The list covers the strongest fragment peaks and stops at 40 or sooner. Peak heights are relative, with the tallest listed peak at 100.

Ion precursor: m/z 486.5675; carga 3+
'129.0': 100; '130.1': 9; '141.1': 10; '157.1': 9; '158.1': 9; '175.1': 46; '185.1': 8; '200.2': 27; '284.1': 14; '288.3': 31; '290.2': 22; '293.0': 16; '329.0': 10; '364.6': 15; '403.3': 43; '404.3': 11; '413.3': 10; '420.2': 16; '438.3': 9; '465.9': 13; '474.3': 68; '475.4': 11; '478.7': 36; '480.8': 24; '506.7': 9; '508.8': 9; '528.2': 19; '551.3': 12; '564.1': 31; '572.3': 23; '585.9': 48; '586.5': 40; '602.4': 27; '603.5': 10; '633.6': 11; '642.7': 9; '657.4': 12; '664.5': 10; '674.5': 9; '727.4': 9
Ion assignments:
* 175.1 = y1 +R
* 290.2 = y2 +D
* 403.3 = y3 +I
* 474.3 = y4 +A
* 602.4 = y5 +Q
* 200.2 = b2 +AK
* 727.4 = b7
* 528.2 = b10(2+) +EQA
* 480.8 = precursor-H2O(3+)
* 404.3 = y3 13C
* 475.4 = y4 13C
* 603.5 = y5 13C
Rank 1: AKPADEDEQAIDR
Certainty: very high, 99%
Also possible: -
Molecular formula: C59H96N18O25
Bond coverage: 7 of 12
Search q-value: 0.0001
Protein match: Uncharacterized protein (KEC54_23535, A0A1P8QP89)
Order not shown by the fragments: A1-K2, P3-D7

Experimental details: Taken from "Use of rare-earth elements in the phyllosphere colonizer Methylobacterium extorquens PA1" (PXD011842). Species: Methylorubrum extorquens PA1. Conditions of this sample: strain: PA1; material: bacterial cells. The protease used was trypsin. For these measurements the instrument was Orbitrap Fusion and fragmentation was done by HCD. Fragments were measured at unit resolution, so match them within 0.5 m/z.